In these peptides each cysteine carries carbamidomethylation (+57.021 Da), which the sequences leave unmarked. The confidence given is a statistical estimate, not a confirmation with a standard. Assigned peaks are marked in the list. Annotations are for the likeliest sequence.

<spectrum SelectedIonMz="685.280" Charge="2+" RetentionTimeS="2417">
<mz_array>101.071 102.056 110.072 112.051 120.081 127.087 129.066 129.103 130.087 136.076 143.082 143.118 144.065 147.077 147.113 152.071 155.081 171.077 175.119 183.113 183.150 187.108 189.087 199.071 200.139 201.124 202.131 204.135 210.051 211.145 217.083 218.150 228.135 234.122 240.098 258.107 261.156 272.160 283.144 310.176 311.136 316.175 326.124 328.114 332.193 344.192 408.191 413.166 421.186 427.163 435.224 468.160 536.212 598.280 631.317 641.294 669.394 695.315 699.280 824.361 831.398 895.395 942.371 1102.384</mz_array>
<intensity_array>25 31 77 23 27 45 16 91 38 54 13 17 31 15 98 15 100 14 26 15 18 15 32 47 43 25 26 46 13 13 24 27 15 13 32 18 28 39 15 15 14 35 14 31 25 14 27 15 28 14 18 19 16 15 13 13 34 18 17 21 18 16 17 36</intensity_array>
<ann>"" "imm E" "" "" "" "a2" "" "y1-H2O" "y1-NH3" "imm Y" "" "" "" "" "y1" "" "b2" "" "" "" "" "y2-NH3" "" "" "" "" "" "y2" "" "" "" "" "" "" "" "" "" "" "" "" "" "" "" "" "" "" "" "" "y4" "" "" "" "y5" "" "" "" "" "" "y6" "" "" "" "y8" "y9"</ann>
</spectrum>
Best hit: GPICNEYDGCGK
Match probability: 99%
Formula: C55H84N16O21S2
Monoisotopic mass: 1368.5438 Da
Intensity explained: 36%
Protein's organism: Caenorhabditis elegans

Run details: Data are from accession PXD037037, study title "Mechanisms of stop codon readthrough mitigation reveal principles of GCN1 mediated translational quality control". The study's record names Caenorhabditis elegans and Homo sapiens. Proteins were proteolysed with trypsin. Peptides were fragmented with HCD and the spectra were recorded on Q Exactive HF.